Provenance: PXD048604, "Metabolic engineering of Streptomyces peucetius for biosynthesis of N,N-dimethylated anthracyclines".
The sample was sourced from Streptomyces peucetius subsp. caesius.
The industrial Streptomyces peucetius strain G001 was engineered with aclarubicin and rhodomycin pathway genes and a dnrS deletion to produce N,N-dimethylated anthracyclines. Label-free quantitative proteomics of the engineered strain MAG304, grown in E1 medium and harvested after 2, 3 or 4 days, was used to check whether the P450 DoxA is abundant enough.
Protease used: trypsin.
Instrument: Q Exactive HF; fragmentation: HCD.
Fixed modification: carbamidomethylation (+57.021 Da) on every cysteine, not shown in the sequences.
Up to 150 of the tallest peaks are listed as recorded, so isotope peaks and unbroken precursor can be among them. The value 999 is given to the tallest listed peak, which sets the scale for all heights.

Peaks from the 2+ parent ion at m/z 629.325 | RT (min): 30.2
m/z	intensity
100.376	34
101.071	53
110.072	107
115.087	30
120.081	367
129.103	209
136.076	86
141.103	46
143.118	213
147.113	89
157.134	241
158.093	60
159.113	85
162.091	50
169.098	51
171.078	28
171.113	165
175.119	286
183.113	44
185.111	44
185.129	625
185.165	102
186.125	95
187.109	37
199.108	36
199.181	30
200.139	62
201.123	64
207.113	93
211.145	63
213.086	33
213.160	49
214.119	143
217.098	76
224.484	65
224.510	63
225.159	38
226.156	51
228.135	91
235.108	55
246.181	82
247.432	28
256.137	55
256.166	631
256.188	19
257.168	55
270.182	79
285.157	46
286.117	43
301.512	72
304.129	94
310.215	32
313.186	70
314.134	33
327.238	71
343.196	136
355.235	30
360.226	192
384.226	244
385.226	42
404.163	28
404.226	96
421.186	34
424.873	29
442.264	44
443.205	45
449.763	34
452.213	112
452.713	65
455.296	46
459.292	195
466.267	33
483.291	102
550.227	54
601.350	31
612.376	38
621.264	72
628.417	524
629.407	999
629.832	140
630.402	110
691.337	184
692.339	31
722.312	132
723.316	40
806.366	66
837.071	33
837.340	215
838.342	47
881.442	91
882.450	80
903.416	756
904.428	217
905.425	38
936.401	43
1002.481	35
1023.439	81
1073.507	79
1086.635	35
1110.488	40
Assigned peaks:
imm(Q): 101.07
a_2: 157.13
y_1-NH3: 158.09
y_1: 175.12
b_2: 185.13
b_3: 256.17
b_3 iso1: 257.17
int. PDT: 314.13
a_4: 327.24
b_4: 355.24
y_3: 404.23
y_8-H2O²⁺: 443.21
y_8²⁺: 452.21
y_8²⁺ iso1: 452.71
y_6: 691.34
y_6 iso1: 692.34
y_7: 806.37
y_8: 903.42
y_9: 1002.48
Candidate peptides:
1. ALAVPDTADQTR - 99%
Precursor neutral mass: 1256.635 Da
Order not shown by the fragments: A1-L2, T7-D9, Q10-T11